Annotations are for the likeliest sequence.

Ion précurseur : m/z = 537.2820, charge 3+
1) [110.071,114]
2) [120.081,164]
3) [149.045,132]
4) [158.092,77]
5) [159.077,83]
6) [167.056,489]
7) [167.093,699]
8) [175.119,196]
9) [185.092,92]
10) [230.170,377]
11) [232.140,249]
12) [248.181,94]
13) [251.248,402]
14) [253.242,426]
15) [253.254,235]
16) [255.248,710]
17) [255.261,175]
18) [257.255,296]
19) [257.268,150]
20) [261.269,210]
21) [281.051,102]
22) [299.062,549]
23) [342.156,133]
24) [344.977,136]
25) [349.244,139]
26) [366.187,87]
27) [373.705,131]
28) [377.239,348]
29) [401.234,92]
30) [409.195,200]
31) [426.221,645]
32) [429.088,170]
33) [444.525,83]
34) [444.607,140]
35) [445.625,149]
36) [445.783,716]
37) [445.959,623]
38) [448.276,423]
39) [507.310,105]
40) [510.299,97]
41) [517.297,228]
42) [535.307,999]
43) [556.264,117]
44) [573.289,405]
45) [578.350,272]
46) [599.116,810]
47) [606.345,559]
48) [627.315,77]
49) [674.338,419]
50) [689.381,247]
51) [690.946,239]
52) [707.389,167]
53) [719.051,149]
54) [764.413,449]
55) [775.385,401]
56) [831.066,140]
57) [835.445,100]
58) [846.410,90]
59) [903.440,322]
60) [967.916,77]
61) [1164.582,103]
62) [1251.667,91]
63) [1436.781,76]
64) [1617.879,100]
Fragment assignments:
y1: 175.119
y2: 232.140
y3: 426.221
y4: 573.289
y5: 674.338
y6: 775.385
y8: 903.440
b1: 377.239
b2: 448.276
b3: 535.307
b4: 606.345
b5: 707.389
b6: 764.413
b7: 835.445
y1-NH3: 158.092
y3-NH3: 409.195
y4-NH3: 556.264
b3-H2O: 517.297
b5-H2O: 689.381
a1: 349.244
a3: 507.310
a4: 578.350
internal AS: 159.077
internal FH[+57.0215]: 342.156
immonium H: 110.071
immonium F: 120.081
cleaved tag: 230.170
Ranked matches: {"[+229.1629]-FASATGATTFH[+57.0215]GR": "90%"}
Elemental formula: C68[13C]4H109N20[15N]O21; Theoretical neutral mass: 1608.8211 Da; Error: +1.9 ppm; Share of listed intensity explained: 46%; From protein: Small ribosomal subunit protein uS2 (RPSA, A0A3Q2CKS0); Position in protein: 90-102; Protein's organism: Cyprinodon variegatus; Neutral mass: 1608.824 Da; Order not shown by the fragments: none

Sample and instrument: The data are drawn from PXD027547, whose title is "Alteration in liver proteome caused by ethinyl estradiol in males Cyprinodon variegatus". Sample from Cyprinodon variegatus. Recorded for this sample: run type: fraction series; material: liver; sex: male; TMT mix: 5 ethinyl estradiol 100 ng/L pools and 5 solvent control (DMSO) pools; time: 7 days exposure. Cleaved with trypsin. The peptides were measured on LTQ Orbitrap Elite.